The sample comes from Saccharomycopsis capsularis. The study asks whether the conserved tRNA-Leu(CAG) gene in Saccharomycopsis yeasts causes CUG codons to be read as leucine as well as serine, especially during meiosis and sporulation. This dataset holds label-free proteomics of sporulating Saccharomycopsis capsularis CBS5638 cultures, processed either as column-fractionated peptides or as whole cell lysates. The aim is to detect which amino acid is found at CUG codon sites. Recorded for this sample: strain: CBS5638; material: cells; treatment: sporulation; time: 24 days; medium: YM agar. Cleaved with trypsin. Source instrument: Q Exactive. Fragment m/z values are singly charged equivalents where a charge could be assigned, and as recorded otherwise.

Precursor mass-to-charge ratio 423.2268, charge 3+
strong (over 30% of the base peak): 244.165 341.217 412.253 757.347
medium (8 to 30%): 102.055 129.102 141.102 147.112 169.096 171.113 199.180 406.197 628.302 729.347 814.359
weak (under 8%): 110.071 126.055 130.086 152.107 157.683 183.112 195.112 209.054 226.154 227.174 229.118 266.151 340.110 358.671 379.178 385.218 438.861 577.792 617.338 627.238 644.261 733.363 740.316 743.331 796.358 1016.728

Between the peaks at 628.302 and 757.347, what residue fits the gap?
The difference is 129.045, which corresponds to glutamate (E), residue mass 129.043.

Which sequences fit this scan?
{"IDRENEVAPPK": "very strong"}

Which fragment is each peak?
341.217: y3, 757.347: b6, 244.165: y2, 412.253: y4, 141.102: AP-CO internal, 729.347: a6, 169.096: AP internal, 147.112: y1, 171.113: y3(2+), 628.302: b5, 102.055: Imm-E, 129.102: y1-H2O, 226.154: y2-H2O, 195.112: PP internal, 385.218: b3, 740.316: b6-NH3, 130.086: y1-NH3, 577.792: y10(2+), 379.178: b6(2+), 229.118: b2, 266.151: APP internal

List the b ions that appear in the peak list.
b2, b3, b5 and b6.

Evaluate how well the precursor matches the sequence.
Error +1.4 ppm vs. calculated m/z 423.2262.

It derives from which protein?
Multiprotein-bridging factor 1 (DASC09_013600, A0AAV5QHS5, Saccharomycopsis crataegensis), residues 72 to 82.

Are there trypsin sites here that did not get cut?
Total missed: 1 (after R3).